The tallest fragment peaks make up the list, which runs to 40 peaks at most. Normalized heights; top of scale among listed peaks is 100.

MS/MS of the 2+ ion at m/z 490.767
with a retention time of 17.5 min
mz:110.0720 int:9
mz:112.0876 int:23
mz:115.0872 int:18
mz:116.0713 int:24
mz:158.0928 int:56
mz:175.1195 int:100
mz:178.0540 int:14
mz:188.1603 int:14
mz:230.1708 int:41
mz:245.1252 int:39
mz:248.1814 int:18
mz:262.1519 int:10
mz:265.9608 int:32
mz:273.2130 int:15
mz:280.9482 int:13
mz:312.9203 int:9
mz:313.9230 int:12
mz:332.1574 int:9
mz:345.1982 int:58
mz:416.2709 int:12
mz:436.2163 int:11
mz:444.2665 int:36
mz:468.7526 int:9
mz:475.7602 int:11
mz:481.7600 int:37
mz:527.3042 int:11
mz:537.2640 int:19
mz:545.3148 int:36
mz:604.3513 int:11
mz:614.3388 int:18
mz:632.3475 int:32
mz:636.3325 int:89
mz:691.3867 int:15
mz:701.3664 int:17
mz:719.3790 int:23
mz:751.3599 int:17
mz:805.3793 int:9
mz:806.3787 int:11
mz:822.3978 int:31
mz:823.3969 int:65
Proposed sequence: [TMT6plex]-DVTSSSR (almost certain)
Monoisotopic mass: 979.5137 Da
Bonds covered: 6 of 6
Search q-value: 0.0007
Protein match: Keratin, type I cytoskeletal 14 (KRT14, P02533)
Neutral mass: 979.519 Da
Marked peaks:
mz:110.0720 int:9 = ?
mz:112.0876 int:23 = imm(R-NH3)
mz:115.0872 int:18 = ?
mz:116.0713 int:24 = ?
mz:158.0928 int:56 = y1-NH3
mz:175.1195 int:100 = y1
mz:178.0540 int:14 = ?
mz:188.1603 int:14 = ?
mz:230.1708 int:41 = tag ion
mz:245.1252 int:39 = y2-NH3
mz:248.1814 int:18 = ?
mz:262.1519 int:10 = y2
mz:265.9608 int:32 = ?
mz:273.2130 int:15 = ?
mz:280.9482 int:13 = ?
mz:312.9203 int:9 = ?
mz:313.9230 int:12 = ?
mz:332.1574 int:9 = y3-NH3
mz:345.1982 int:58 = b1
mz:416.2709 int:12 = a2
mz:436.2163 int:11 = y4
mz:444.2665 int:36 = b2
mz:468.7526 int:9 = ?
mz:475.7602 int:11 = ?
mz:481.7600 int:37 = precursor-H2O^2
mz:527.3042 int:11 = b3-H2O
mz:537.2640 int:19 = y5
mz:545.3148 int:36 = b3
mz:604.3513 int:11 = a4
mz:614.3388 int:18 = b4-H2O
mz:632.3475 int:32 = b4
mz:636.3325 int:89 = y6
mz:691.3867 int:15 = a5
mz:701.3664 int:17 = b5-H2O
mz:719.3790 int:23 = b5
mz:751.3599 int:17 = ?
mz:805.3793 int:9 = ?
mz:806.3787 int:11 = ?
mz:822.3978 int:31 = ?
mz:823.3969 int:65 = ?

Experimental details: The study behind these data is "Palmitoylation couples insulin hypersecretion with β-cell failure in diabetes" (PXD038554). Organism(s): Mus musculus. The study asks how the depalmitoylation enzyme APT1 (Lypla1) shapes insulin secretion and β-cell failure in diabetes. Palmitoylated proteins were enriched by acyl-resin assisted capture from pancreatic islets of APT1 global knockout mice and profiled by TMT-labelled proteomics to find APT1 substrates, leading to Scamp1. Recorded for this sample: material: pancreatic islets; extract: acyl-RAC palmitoylated protein enrichment. Proteins were digested with trypsin. The data come from Q Exactive HF.